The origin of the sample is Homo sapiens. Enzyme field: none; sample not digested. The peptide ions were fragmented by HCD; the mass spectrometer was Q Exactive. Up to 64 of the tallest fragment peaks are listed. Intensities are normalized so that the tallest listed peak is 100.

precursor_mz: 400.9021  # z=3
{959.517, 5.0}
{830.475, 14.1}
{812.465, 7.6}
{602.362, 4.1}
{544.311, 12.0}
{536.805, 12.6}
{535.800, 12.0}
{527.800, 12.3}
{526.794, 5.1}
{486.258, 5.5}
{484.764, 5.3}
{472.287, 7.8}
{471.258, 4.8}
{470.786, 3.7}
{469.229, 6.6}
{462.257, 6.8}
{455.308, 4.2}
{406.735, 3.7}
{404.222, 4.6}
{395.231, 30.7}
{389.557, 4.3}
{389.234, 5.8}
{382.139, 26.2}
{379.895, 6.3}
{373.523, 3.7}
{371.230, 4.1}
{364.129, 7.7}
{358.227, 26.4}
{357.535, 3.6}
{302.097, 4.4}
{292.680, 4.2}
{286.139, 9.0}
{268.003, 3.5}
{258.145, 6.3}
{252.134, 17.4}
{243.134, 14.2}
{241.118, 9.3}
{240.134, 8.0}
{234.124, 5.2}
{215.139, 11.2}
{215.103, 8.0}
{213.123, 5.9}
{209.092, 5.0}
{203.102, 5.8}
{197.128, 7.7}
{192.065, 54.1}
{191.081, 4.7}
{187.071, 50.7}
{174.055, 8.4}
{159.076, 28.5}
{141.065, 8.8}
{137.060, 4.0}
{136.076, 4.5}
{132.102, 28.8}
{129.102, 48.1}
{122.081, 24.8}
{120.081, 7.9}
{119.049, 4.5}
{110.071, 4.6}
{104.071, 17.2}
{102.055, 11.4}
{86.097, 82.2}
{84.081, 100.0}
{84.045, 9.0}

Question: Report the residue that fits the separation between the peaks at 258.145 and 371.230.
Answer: Subtraction gives 113.085, which matches the residue mass of leucine or isoleucine (L/I) (113.084).

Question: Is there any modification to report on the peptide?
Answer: No, none.

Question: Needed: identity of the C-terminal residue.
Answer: L/I (leucine or isoleucine).

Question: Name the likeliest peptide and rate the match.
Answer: KEIDGRLKEL
Probability: 99%

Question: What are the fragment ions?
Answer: 84.081 -> imm(K-NH3) | 86.097 -> imm(L/I) | 395.231 -> p-NH3+++ | 132.102 -> y1 | 358.227 -> y6++ | 243.134 -> y2-H2O | 830.475 -> y7 | 536.805 -> y9++ | 527.800 -> y9-H2O++ | 102.055 -> imm(E) | 241.118 -> b2-NH3 | 84.045 -> imm(E-H2O) | 286.139 -> internal-IDG | 240.134 -> b2-H2O | 472.287 -> y8++ | 812.465 -> b7 | 469.229 -> b4-NH3 | 258.145 -> b2 | 486.258 -> b4 | 526.794 -> b9-NH3++ | 455.308 -> internal-GRLK | 371.230 -> b3 | 406.735 -> b7++ | 470.786 -> b8++

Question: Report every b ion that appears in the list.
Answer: b2, b3, b4, b7 and b8.

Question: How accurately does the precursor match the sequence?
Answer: That is an error of -2.4 ppm, since the calculated m/z is 400.9031.

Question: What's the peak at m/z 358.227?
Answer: The signal at m/z 358.227 corresponds to y6++, namely the last 6 residues (GRLKEL), charge 2+.

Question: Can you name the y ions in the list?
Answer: y1, y6, y7, y8 and y9.